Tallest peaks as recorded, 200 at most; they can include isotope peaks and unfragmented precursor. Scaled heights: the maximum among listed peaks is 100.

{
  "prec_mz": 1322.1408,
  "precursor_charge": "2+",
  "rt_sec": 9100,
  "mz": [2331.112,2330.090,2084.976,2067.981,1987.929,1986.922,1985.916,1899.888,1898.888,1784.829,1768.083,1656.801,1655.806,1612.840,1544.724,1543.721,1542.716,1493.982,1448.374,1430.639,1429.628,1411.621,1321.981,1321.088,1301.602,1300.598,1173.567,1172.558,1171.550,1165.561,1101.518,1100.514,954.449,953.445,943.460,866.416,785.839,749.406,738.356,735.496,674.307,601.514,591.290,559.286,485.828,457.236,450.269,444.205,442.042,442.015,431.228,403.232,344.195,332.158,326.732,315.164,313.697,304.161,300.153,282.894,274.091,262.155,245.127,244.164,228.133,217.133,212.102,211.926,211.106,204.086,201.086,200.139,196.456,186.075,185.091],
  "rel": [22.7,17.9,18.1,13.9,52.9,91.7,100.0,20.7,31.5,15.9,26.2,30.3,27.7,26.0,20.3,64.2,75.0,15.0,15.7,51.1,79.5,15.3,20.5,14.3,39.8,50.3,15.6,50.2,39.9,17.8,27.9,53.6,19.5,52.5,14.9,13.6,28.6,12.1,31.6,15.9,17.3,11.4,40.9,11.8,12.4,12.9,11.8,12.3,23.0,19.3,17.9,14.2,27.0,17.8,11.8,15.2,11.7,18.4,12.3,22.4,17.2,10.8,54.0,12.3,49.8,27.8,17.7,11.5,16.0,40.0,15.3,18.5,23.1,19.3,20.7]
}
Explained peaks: 1985.916: y17 | 1986.922: y17 isotope | 1429.628: y12 | 1542.716: y13 | 1543.721: y13 isotope | 245.127: int. PF | 1100.514: y9 | 1987.929: y17 2nd isotope | 953.445: y8 | 1430.639: y12 isotope | 1300.598: y11 | 1172.558: y10 isotope | 228.133: b2 | 591.290: y5 | 1171.550: y10 | 1301.602: y11 isotope | 738.356: y6 | 1898.888: y16 | 1656.801: y14 isotope | 1101.518: y9 isotope | 217.133: int. PF-CO | 1655.806: y14 | 344.195: int. PFV | 1899.888: y16 isotope | 185.091: int. SP | 1544.724: y13 2nd isotope | 954.449: y8 isotope | 200.139: a2 | 304.161: y2 | 2084.976: y18 | 431.228: int. SPFV | 332.158: int. SPF | 674.307: int. PFVSNE | 211.106: b2-NH3 | 1784.829: y15 | 1173.567: y10 2nd isotope | 1411.621: y12-H2O | 201.086: int. EA | 315.164: b3 | 403.232: y3 | 866.416: y7 | 444.205: int. SNEL | 559.286: b5
Peptide call: NLSPFVSNELLEEAFSQFGMVER, probability 0.99
Modifications: none | Molecular formula: C118H179N29O38S | Precursor error: -0.6 ppm | Cleavages seen: 18 of 22 | Species: Sparus aurata

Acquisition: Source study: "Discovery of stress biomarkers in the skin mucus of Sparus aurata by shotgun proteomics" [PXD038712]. Source organism: Sparus aurata. Sample conditions: material: skin mucus; treatment: hypoxia. The digestion used trypsin. Spectrometer: Q Exactive.